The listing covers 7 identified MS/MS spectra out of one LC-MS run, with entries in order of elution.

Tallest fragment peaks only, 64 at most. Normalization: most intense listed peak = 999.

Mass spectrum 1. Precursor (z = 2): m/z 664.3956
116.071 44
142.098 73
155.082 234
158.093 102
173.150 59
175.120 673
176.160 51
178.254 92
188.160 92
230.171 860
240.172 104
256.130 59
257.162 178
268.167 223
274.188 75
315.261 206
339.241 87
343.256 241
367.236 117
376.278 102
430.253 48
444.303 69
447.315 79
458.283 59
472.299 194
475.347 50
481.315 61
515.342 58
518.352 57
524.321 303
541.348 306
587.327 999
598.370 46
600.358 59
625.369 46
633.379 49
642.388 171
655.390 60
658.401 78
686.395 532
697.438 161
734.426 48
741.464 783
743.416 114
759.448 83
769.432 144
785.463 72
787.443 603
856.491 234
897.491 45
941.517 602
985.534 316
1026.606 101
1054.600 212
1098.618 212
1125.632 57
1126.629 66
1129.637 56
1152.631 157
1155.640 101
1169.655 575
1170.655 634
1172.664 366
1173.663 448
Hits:
#1 (tmt)-LEDVTPGIVR (confidence 0.99)
Marked peaks:
116.071 44 ?
142.098 73 ?
155.082 234 PG internal
158.093 102 y1-NH3
173.150 59 ?
175.120 673 y1
176.160 51 ?
178.254 92 ?
188.160 92 ?
230.171 860 cleaved tag
240.172 104 ?
256.130 59 TPG internal
257.162 178 y2-NH3
268.167 223 PGI internal
274.188 75 y2
315.261 206 a1
339.241 87 ?
343.256 241 b1
367.236 117 PGIV internal
376.278 102 ?
430.253 48 ?
444.303 69 a2
447.315 79 ?
458.283 59 ?
472.299 194 b2
475.347 50 ?
481.315 61 ?
515.342 58 ?
518.352 57 ?
524.321 303 y5-NH3
541.348 306 y5
587.327 999 b3
598.370 46 ?
600.358 59 ?
625.369 46 y6-NH3
633.379 49 ?
642.388 171 ?
655.390 60 precursor-H2O(2+)
658.401 78 a4
686.395 532 b4
697.438 161 ?
734.426 48 ?
741.464 783 y7
743.416 114 ?
759.448 83 a5
769.432 144 b5-H2O
785.463 72 ?
787.443 603 b5
856.491 234 y8
897.491 45 ?
941.517 602 b7
985.534 316 y9
1026.606 101 a8
1054.600 212 b8
1098.618 212 ?
1125.632 57 ?
1126.629 66 ?
1129.637 56 ?
1152.631 157 ?
1155.640 101 ?
1169.655 575 ?
1170.655 634 ?
1172.664 366 ?
1173.663 448 ?

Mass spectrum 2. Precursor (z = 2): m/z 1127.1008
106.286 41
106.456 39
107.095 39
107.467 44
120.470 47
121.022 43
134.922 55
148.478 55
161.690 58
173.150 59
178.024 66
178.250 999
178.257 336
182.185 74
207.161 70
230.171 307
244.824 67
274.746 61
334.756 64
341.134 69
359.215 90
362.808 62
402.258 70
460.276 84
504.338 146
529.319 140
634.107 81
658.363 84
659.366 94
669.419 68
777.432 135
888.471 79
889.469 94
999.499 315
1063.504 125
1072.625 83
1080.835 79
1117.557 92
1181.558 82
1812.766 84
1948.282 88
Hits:
#1 (tmt)-EAVEFM(ox)ASAPADTALGAK(tmt) (confidence 0.90)
Marked peaks:
106.286 41 ?
106.456 39 ?
107.095 39 ?
107.467 44 ?
120.470 47 ?
121.022 43 ?
134.922 55 ?
148.478 55 ?
161.690 58 ?
173.150 59 ?
178.024 66 ?
178.250 999 ?
178.257 336 ?
182.185 74 ?
207.161 70 ?
230.171 307 cleaved tag
244.824 67 ?
274.746 61 ?
334.756 64 ?
341.134 69 ?
359.215 90 b1
362.808 62 ?
402.258 70 a2
460.276 84 ?
504.338 146 y3
529.319 140 b3
634.107 81 ?
658.363 84 b4
659.366 94 ?
669.419 68 ?
777.432 135 ?
888.471 79 b6-CH4SO
889.469 94 ?
999.499 315 ?
1063.504 125 ?
1072.625 83 y9
1080.835 79 ?
1117.557 92 ?
1181.558 82 ?
1812.766 84 ?
1948.282 88 ?

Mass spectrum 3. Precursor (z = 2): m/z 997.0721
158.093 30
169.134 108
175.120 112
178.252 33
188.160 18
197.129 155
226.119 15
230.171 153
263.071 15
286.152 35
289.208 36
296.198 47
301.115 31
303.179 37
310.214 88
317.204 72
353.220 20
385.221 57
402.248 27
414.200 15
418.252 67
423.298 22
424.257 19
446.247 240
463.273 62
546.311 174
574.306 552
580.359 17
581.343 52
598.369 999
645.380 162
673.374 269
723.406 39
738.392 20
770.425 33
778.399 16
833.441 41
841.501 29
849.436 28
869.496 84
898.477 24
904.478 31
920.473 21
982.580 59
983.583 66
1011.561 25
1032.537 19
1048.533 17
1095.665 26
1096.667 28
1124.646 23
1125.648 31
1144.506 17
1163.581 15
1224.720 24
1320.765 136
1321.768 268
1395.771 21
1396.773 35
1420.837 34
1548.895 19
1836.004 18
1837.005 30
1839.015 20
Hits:
#1 (tmt)-SEQVPVLIQGDPVVGAR (confidence 0.99)
Marked peaks:
158.093 30 y1-NH3
169.134 108 VP-CO internal
175.120 112 y1
178.252 33 ?
188.160 18 ?
197.129 155 VP internal
226.119 15 ?
230.171 153 cleaved tag
263.071 15 ?
286.152 35 y3-NH3
289.208 36 a1
296.198 47 VPV internal
301.115 31 QGD internal
303.179 37 y3
310.214 88 PVL internal
317.204 72 b1
353.220 20 PVVG internal
385.221 57 y4-NH3
402.248 27 y4
414.200 15 IQGD internal
418.252 67 a2
423.298 22 PVLI internal
424.257 19 QVPV internal
446.247 240 b2
463.273 62 ?
546.311 174 a3
574.306 552 b3
580.359 17 ?
581.343 52 y6-NH3
598.369 999 y6
645.380 162 a4
673.374 269 b4
723.406 39 ?
738.392 20 ?
770.425 33 b5
778.399 16 ?
833.441 41 ?
841.501 29 a6
849.436 28 ?
869.496 84 b6
898.477 24 y9
904.478 31 ?
920.473 21 ?
982.580 59 b7
983.583 66 b7+i
1011.561 25 y10
1032.537 19 ?
1048.533 17 ?
1095.665 26 b8
1096.667 28 b8+i
1124.646 23 y11
1125.648 31 y11+i
1144.506 17 ?
1163.581 15 ?
1224.720 24 ?
1320.765 136 y13
1321.768 268 ?
1395.771 21 b11
1396.773 35 b11+i
1420.837 34 ?
1548.895 19 ?
1836.004 18 ?
1837.005 30 ?
1839.015 20 ?

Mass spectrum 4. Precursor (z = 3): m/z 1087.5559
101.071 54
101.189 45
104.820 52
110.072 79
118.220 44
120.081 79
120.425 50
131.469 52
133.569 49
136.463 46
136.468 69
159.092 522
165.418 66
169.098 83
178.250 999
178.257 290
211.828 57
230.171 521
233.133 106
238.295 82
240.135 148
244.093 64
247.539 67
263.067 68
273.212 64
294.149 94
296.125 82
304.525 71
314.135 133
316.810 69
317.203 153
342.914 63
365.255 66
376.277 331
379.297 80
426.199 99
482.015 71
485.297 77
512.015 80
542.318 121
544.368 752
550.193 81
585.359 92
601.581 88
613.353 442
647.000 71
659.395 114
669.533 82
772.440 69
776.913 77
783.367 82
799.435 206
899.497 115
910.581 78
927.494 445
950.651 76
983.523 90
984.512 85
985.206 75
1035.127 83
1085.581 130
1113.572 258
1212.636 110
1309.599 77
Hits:
#1 (tmt)-SPAGAWQWVPTDPAAADTVQDAHDPAK(tmt) (confidence 0.90)
Marked peaks:
101.071 54 imm(Q)
101.189 45 ?
104.820 52 ?
110.072 79 imm(H)
118.220 44 ?
120.081 79 ?
120.425 50 ?
131.469 52 ?
133.569 49 ?
136.463 46 ?
136.468 69 ?
159.092 522 imm(W)
165.418 66 ?
169.098 83 ?
178.250 999 ?
178.257 290 ?
211.828 57 ?
230.171 521 cleaved tag
233.133 106 ?
238.295 82 ?
240.135 148 PAA internal
244.093 64 ?
247.539 67 ?
263.067 68 ?
273.212 64 ?
294.149 94 ?
296.125 82 PTD-H2O internal
304.525 71 ?
314.135 133 PTD internal
316.810 69 ?
317.203 153 b1
342.914 63 ?
365.255 66 ?
376.277 331 y1
379.297 80 ?
426.199 99 PAAAD internal
482.015 71 ?
485.297 77 b3
512.015 80 ?
542.318 121 b4
544.368 752 y3
550.193 81 ?
585.359 92 a5
601.581 88 ?
613.353 442 b5
647.000 71 ?
659.395 114 y4
669.533 82 ?
772.440 69 ?
776.913 77 ?
783.367 82 ?
799.435 206 b6
899.497 115 a7
910.581 78 ?
927.494 445 b7
950.651 76 ?
983.523 90 ?
984.512 85 ?
985.206 75 ?
1035.127 83 ?
1085.581 130 a8
1113.572 258 b8
1212.636 110 b9
1309.599 77 ?

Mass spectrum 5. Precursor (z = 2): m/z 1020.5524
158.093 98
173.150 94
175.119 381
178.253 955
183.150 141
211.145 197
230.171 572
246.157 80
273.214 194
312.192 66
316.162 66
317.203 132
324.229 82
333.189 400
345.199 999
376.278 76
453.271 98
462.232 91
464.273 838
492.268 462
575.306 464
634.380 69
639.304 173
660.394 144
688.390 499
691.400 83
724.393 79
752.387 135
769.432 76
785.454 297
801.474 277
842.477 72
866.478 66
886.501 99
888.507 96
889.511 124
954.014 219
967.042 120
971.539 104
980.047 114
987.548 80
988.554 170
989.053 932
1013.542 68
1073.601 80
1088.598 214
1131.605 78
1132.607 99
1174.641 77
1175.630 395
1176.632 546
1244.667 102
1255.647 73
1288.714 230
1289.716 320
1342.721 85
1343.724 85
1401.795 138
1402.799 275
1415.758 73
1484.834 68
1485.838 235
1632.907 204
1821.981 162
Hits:
#1 (tmt)-DFM(ox)LISTTTPLIESAR (confidence 0.99)
Marked peaks:
158.093 98 y1-NH3
173.150 94 ?
175.119 381 y1
178.253 955 ?
183.150 141 PL-CO internal
211.145 197 PL internal
230.171 572 cleaved tag
246.157 80 y2
273.214 194 ?
312.192 66 TPL internal
316.162 66 y3-NH3
317.203 132 a1
324.229 82 PLI internal
333.189 400 y3
345.199 999 b1
376.278 76 ?
453.271 98 PLIE internal
462.232 91 y4
464.273 838 a2
492.268 462 b2
575.306 464 b3-CH4SO
634.380 69 ?
639.304 173 b3
660.394 144 ?
688.390 499 b4-CH4SO
691.400 83 ?
724.393 79 a4
752.387 135 b4
769.432 76 ?
785.454 297 y7
801.474 277 b5-CH4SO
842.477 72 ?
866.478 66 ?
886.501 99 y8
888.507 96 b6-CH4SO
889.511 124 ?
954.014 219 ?
967.042 120 ?
971.539 104 ?
980.047 114 ?
987.548 80 y9
988.554 170 precursor-CH4SO(2+)
989.053 932 ?
1013.542 68 ?
1073.601 80 ?
1088.598 214 y10
1131.605 78 ?
1132.607 99 ?
1174.641 77 ?
1175.630 395 y11
1176.632 546 y11+i
1244.667 102 ?
1255.647 73 b9
1288.714 230 y12
1289.716 320 y12+i
1342.721 85 ?
1343.724 85 ?
1401.795 138 y13
1402.799 275 ?
1415.758 73 ?
1484.834 68 y14-CH4SO
1485.838 235 ?
1632.907 204 ?
1821.981 162 ?

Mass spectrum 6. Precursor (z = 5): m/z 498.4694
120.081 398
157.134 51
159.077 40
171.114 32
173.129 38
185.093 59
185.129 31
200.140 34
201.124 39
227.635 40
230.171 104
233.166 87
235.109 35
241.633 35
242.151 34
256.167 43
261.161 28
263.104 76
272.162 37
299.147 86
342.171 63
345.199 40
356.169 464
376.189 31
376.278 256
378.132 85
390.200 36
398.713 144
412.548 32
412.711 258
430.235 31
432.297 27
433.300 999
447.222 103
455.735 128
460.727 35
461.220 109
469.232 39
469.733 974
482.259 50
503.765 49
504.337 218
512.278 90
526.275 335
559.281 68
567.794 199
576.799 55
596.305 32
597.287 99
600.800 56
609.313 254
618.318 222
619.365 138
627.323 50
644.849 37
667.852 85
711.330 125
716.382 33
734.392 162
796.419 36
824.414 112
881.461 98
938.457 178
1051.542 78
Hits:
#1 (tmt)-DHDNLNITTVAALFDDAGK(tmt) (confidence 0.99)
Marked peaks:
120.081 398 imm(F)
157.134 51 AL-CO internal
159.077 40 ?
171.114 32 VA internal
173.129 38 TV-CO internal
185.093 59 ?
185.129 31 AL internal
200.140 34 ?
201.124 39 TV internal
227.635 40 ?
230.171 104 cleaved tag
233.166 87 LF-CO internal
235.109 35 FD-CO internal
241.633 35 b2(2+)
242.151 34 VAA internal
256.167 43 AAL internal
261.161 28 LF internal
263.104 76 FD internal
272.162 37 TVA internal
299.147 86 b3(2+)
342.171 63 ?
345.199 40 b1
356.169 464 b4(2+)
376.189 31 LFD internal
376.278 256 y1
378.132 85 FDD internal
390.200 36 ?
398.713 144 ?
412.548 32 ?
412.711 258 b5(2+)
430.235 31 NITT internal
432.297 27 ?
433.300 999 y2
447.222 103 ?
455.735 128 ?
460.727 35 b6-H2O(2+)
461.220 109 b6-NH3(2+)
469.232 39 ?
469.733 974 b6(2+)
482.259 50 b2
503.765 49 ?
504.337 218 y3
512.278 90 ?
526.275 335 b7(2+)
559.281 68 ?
567.794 199 b8-H2O(2+)
576.799 55 b8(2+)
596.305 32 ?
597.287 99 b3
600.800 56 ?
609.313 254 ?
618.318 222 b9-H2O(2+)
619.365 138 y4
627.323 50 b9(2+)
644.849 37 ?
667.852 85 b10-H2O(2+)
711.330 125 b4
716.382 33 y5-H2O
734.392 162 y5
796.419 36 a5
824.414 112 b5
881.461 98 y6
938.457 178 b6
1051.542 78 b7

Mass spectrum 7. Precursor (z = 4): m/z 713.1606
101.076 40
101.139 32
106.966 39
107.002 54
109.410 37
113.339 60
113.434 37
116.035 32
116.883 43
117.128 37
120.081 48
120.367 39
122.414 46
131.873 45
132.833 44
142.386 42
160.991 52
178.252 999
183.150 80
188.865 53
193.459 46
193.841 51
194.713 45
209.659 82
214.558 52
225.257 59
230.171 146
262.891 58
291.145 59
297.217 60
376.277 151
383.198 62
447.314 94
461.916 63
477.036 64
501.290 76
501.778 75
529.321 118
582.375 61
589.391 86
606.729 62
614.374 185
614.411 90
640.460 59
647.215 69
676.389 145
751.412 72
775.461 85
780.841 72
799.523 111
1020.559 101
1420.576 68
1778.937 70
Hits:
#1 (tmt)-EGIFVTSGLEFADTLAVAPIAAAK(tmt) (confidence 0.90)
Marked peaks:
101.076 40 ?
101.139 32 ?
106.966 39 ?
107.002 54 ?
109.410 37 ?
113.339 60 ?
113.434 37 ?
116.035 32 ?
116.883 43 ?
117.128 37 ?
120.081 48 imm(F)
120.367 39 ?
122.414 46 ?
131.873 45 ?
132.833 44 ?
142.386 42 ?
160.991 52 ?
178.252 999 ?
183.150 80 ?
188.865 53 ?
193.459 46 ?
193.841 51 ?
194.713 45 ?
209.659 82 ?
214.558 52 ?
225.257 59 ?
230.171 146 cleaved tag
262.891 58 ?
291.145 59 ?
297.217 60 ?
376.277 151 y1
383.198 62 ?
447.314 94 y2
461.916 63 ?
477.036 64 ?
501.290 76 ?
501.778 75 ?
529.321 118 b3
582.375 61 ?
589.391 86 y4
606.729 62 ?
614.374 185 ?
614.411 90 ?
640.460 59 ?
647.215 69 ?
676.389 145 b4
751.412 72 ?
775.461 85 b5
780.841 72 ?
799.523 111 y6
1020.559 101 b8
1420.576 68 ?
1778.937 70 ?

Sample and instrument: Organism(s): Desulfitobacterium hafniense DCB-2. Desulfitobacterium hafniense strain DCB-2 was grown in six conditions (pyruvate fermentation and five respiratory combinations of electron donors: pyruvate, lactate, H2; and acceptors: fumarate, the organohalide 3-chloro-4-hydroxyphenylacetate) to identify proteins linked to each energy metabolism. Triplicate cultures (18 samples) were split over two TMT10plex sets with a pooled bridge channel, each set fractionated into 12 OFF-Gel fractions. Sample details: strain: DCB-2; material: cells; extract: OFF-Gel peptide fraction; fraction: 01. The digest was prepared with trypsin. Which instrument and fragmentation? Orbitrap Fusion Lumos and HCD.